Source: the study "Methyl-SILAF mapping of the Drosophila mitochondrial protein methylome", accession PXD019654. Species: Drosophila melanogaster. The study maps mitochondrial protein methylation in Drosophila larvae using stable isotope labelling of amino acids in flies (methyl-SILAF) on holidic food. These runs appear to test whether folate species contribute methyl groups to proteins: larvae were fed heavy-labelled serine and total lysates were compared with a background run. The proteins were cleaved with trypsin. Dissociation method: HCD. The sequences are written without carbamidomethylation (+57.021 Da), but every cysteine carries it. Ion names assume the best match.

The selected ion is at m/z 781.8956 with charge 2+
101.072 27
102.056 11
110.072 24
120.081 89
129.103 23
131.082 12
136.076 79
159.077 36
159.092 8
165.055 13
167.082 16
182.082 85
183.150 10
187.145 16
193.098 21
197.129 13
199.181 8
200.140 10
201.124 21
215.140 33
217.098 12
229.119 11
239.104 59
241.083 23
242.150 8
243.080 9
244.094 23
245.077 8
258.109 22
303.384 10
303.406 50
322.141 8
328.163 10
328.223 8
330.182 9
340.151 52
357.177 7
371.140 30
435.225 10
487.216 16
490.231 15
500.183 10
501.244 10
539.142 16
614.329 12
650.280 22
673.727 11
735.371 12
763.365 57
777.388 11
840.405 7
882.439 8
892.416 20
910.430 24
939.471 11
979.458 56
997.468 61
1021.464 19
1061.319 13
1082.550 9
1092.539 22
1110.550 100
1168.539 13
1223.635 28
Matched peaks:
| m/z | ion |
|---|---|
| 182.082 | y1 +Y |
| 239.104 | y2 +G |
| 340.151 | y3 +T |
| 487.216 | b5 |
| 650.280 | b6 +Y |
| 763.365 | b7 +I |
| 910.430 | b8 +F |
| 997.468 | b9 +S |
| 1110.550 | b10 +L |
| 1223.635 | b11 +L |
| 322.141 | y3-H2O |
| 435.225 | y4-H2O |
| 892.416 | b8-H2O |
| 979.458 | b9-H2O |
| 490.231 | b9-H2O^2 |
| 1092.539 | b10-H2O |
| 735.371 | a7 |
| 882.439 | a8 |
| 1082.550 | a10 |
| 131.082 | int. TG-CO |
| 159.077 | int. TG |
| 187.145 | int. LT-CO |
| 197.129 | int. LT-H2O |
| 201.124 | int. SL |
| 215.140 | int. LT |
| 244.094 | int. GGE |
| 245.077 | int. ED |
| 328.223 | int. LLT |
| 102.056 | immonium E |
| 120.081 | immonium F |
| 136.076 | immonium Y |
Likeliest peptide: KGGEDYIFSLLTGY (99%)
Modifications: none
Molecular formula: C73H107N15O23
Calculated monoisotopic mass: 1561.7664 Da
Explained intensity: 67%
Backbone bonds with an ion: 9 of 13
Species: Drosophila melanogaster
Measured neutral mass: 1561.777 Da
Specificity: one end was not made by the enzyme